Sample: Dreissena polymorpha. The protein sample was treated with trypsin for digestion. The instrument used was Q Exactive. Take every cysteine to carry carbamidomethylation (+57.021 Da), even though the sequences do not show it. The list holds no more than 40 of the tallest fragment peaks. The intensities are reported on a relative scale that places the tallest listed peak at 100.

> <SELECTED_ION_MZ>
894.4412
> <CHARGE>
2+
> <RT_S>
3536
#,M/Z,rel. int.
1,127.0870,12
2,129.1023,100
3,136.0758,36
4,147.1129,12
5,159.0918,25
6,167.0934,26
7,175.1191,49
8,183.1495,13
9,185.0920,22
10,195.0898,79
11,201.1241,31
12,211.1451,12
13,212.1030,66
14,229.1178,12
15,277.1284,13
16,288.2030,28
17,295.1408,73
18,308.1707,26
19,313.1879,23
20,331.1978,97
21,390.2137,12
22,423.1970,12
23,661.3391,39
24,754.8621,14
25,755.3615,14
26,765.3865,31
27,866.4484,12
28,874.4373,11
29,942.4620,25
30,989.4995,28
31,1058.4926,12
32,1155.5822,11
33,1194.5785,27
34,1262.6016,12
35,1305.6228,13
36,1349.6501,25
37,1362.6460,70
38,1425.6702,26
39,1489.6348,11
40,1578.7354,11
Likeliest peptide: NPTLGGTCLNVGCIPSK
Est. probability: 0.90
Also possible: none
Theoretical neutral mass: 1786.8706 Da
Intensity explained: 43%
Bond coverage: 7 of 16
From protein: Dihydrolipoyl dehydrogenase (DPMN_117738, A0A9D4GJK4)
Position in protein: 71-87
Organism: Dreissena polymorpha
Measured neutral mass: 1786.868 Da
Marked peaks: y1-H2O 129.1023, y1 147.1129, b2 212.1030, b3-H2O 295.1408, y3-H2O 313.1879, y3 331.1978, y6 661.3391, y8 874.4373, y12 1305.6228, y13 1362.6460